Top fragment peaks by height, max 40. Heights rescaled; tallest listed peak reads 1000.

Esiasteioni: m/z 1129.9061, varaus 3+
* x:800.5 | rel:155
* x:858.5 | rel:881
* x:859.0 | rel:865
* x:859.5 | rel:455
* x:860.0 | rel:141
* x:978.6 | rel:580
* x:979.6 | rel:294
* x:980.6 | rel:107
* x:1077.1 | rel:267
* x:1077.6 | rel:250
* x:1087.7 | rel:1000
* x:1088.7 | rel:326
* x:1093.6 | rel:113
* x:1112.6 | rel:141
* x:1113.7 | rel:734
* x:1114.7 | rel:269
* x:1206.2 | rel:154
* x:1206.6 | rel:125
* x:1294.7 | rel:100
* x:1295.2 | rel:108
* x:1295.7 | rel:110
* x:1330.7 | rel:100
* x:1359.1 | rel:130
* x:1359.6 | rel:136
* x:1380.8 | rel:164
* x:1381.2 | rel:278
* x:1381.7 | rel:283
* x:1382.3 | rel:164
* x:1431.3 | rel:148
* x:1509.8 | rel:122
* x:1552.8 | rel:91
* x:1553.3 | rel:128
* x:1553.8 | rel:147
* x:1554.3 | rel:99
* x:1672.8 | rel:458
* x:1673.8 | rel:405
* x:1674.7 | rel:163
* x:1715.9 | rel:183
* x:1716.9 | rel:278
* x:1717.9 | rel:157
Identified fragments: 800.5 b9 | 858.5 y16++ | 978.6 y9 | 979.6 y9 isotope | 1093.6 y10 | 1113.7 y21-H2O++ | 1294.7 y24++ | 1380.8 y26++ | 1552.8 y30++ | 1672.8 b17 | 1673.8 b17 isotope | 1715.9 y16
Proposed peptide: SPVSGTVTATNEDVAKDPGLINKDPYGSGWIAK
Posterior probability: 90%
Formula: C149H235N39O51; Calculated mass: 3386.6994 Da; Mass error: -0.9 ppm; Bonds covered: 6 of 32; From protein: Glycine cleavage system H protein (gcvH, A0A1E7YWM3); Residues: 65-97; Protein's organism: Acidithiobacillus caldus; Order taken from the database: S1-V3, S4-V7, T8-A9, T10-D17, P18-K23, P25-K33

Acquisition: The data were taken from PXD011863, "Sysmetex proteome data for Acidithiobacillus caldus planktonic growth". This sample is of Acidithiobacillus caldus origin. Sample conditions: material: planktonic cells. Protein digestion was performed with trypsin. Data were collected on LTQ Orbitrap Elite. Fragment masses are of low resolution, good to about 0.5 m/z.